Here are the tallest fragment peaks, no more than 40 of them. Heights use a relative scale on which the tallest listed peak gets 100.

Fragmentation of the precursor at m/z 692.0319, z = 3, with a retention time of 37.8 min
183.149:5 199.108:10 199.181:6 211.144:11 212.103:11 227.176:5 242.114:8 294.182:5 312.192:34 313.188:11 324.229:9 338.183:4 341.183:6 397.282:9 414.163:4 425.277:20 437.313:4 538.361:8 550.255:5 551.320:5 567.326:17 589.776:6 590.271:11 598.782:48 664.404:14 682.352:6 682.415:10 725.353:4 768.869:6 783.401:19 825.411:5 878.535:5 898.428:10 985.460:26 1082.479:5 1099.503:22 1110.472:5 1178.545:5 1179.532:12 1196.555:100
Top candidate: TPLIISGPVPNSDTDTKYR
Confidence in the match: confident
Mods: none | Elemental formula: C91H148N24O31 | Matched intensity: 96% | Backbone bonds with an ion: 14 of 18 | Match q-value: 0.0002 | Species: Chlorobaculum tepidum
Labelled peaks:
PL-28 internal: 183.15
b2: 199.11
LI-28 internal: 199.18
PL internal: 211.14
PN internal: 212.10
LI internal: 227.18
SGP internal: 242.11
b3-18: 294.18
b3: 312.19
PLI internal: 324.23
y2: 338.18
SGPV internal: 341.18
a4: 397.28
PNSD internal: 414.16
b4: 425.28
PLII internal: 437.31
b5: 538.36
y9^2: 550.26
y4: 567.33
y10-18^2: 589.78
y10-17^2: 590.27
y10^2: 598.78
b7-18: 664.40
y5: 682.35
b7: 682.42
y13^2: 725.35
y14^2: 768.87
y6: 783.40
y15^2: 825.41
b9: 878.54
y7: 898.43
y8: 985.46
y9-17: 1082.48
y9: 1099.50
y10-18: 1178.55
y10-17: 1179.53
y10: 1196.56

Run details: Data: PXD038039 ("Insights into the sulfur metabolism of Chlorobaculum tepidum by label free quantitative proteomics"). Origin (species): Chlorobaculum tepidum TLS. Sample conditions: material: extracellular sulfur globules; time: 40 hours post incubation. Protease: trypsin. Fragmentation = HCD.